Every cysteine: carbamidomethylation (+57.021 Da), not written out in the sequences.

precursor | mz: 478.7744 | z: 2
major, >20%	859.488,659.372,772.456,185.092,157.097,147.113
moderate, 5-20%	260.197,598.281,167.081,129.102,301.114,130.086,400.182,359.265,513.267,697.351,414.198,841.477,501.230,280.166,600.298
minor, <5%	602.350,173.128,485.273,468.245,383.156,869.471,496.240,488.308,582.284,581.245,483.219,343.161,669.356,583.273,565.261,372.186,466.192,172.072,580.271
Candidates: {"(+42.01)-KDNTVPLK": "99%"}
Theoretical neutral mass: 955.5338 Da; Mass error: +0.4 ppm; Explained intensity: 22%; Backbone bonds with an ion: 5 of 7; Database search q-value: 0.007; From protein: Bifunctional ligase/repressor BirA (birA, P06709)
Peak labels: y1-H2O 129.102; y1-NH3 130.086; y1 147.113; y2 260.197; a3 372.186; b3-NH3 383.156; b3 400.182; b4-H2O 483.219; b4 501.230; b5-H2O 582.284; b5-NH3 583.273; b5 600.298; a6 669.356; b6 697.351

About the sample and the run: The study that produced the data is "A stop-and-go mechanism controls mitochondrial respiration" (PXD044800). The sample was taken from Saccharomyces cerevisiae. Sample details: material: mitochondria. Digestion was done with trypsin. Data were collected on Orbitrap Exploris 480.